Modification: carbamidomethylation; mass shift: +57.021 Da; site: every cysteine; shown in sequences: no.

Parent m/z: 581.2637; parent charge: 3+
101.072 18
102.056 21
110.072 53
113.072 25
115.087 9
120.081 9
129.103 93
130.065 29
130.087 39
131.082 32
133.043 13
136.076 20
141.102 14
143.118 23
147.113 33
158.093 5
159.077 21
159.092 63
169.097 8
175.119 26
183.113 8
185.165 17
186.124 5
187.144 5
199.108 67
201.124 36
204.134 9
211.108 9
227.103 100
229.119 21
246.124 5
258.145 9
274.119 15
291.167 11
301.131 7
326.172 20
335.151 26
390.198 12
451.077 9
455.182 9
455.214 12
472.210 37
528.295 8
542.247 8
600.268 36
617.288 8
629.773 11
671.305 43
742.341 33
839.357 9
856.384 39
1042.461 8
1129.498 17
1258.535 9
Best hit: GTPEVESWNAAQHCR
P(correct): 0.99
Also possible: none
Modifications: only the fixed ones
Cleavages seen: 11 of 14
Species: Equus caballus
Precursor neutral mass: 1740.769 Da
Order taken from the database: G1-T2, P3-V5
Annotated peaks: Imm-W = 159.09, Imm-H = 110.07, y5 = 671.31, y7 = 856.38, y3 = 472.21, y4 = 600.27, y6 = 742.34, a2 = 131.08, y1 = 175.12, y2 = 335.15, Imm-E = 102.06, b2 = 159.08, int. PEV = 326.17, Imm-Q = 101.07, y9 = 1129.50, Imm-C(cam) = 133.04, int. PEVE = 455.21, y10++ = 629.77, y10 = 1258.54, y3-NH3 = 455.18, y7-NH3 = 839.36, int. PEVES = 542.25, y8 = 1042.46, y1-NH3 = 158.09

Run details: Species: Equus caballus. Recorded for this sample: material: synovial fluid; extract: native (no depletion). The proteins were cleaved with trypsin. Which instrument? Q Exactive.